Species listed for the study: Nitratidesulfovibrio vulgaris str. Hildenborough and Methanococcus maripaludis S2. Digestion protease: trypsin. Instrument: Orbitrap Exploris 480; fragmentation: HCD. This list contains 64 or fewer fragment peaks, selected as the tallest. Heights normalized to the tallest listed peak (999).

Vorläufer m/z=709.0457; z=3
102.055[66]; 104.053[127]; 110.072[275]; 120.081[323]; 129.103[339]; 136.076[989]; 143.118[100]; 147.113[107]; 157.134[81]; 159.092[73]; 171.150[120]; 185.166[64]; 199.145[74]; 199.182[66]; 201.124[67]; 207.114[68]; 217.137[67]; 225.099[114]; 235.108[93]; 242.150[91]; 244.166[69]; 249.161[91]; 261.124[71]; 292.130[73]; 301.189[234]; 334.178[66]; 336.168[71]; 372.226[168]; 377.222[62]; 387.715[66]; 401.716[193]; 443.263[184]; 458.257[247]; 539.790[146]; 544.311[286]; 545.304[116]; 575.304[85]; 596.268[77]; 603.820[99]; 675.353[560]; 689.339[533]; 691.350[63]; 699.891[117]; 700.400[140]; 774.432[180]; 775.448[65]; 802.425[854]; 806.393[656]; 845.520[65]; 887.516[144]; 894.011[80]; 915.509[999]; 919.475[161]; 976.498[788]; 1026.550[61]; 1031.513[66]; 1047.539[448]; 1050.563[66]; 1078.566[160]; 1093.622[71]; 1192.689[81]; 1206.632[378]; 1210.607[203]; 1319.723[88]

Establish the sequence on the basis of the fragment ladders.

The 3+ precursor at m/z 709.0457 corresponds to a neutral mass of 2124.115 Da.

For the y series, read from the C-terminus and start from water plus a proton (19.018):
y1 147.113: +128.095 = K
y2 244.166: +97.053 = P
y3 301.189: +57.023 = G
y4 372.226: +71.037 = A
y5 443.263: +71.037 = A
y6 544.311: +101.048 = T
y7 675.353: +131.042 = M
y8 806.393: +131.040 = M
y9 919.475: +113.082 = L/I
y10 976.498: +57.023 = G
y11 1047.539: +71.041 = A
y12 1210.607: +163.068 = Y
Intact peptide (MH+) less the final y ion: 914.52 = a gap (residues unknown)

b series, N-terminal residue first, counted from a proton (1.007):
b? 689.339: +688.332 = a gap (residues unknown)
b? 802.425: +113.086 = L/I
b? 915.509: +113.084 = L/I
b? 1078.566: +163.057 = Y
b? 1206.632: +128.066 = possibly Q, or A + G
b? 1319.723: +113.091 = L/I

Reading, N- to C-terminus: [688.332 Da]LLYAGLMMTAAGPK (unresolved stretches are given as masses). L is written for L/I.

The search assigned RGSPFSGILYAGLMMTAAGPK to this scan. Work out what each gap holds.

688.332 Da is RGSPFSG, whose residues add up to 688.329.
The whole peptide comes to 2124.086 Da, against 2124.115 measured.

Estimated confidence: very likely, 90%
Fragment assignments: b9 = 915.509, Y immonium = 136.076, b8 = 802.425, y10 = 976.498, y8 = 806.393, y7 = 675.353, b7 = 689.339, y11 = 1047.539, b12 = 1206.632, y1-H2O = 129.103, F immonium = 120.081, y6 = 544.311, b9++ = 458.257, y3 = 301.189, y12 = 1210.607, b8++ = 401.716, y5 = 443.263, a8 = 774.432, y4 = 372.226, y9 = 919.475, b10 = 1078.566, b10++ = 539.790, a9 = 887.516, M immonium = 104.053, y1 = 147.113, b12++ = 603.820, internal-FS = 235.108, internal-AGL = 242.150, b13 = 1319.723, b11++ = 575.304, internal-FSG = 292.130, b7-H2O++ = 336.168, y2 = 244.166, internal-FS-CO = 207.114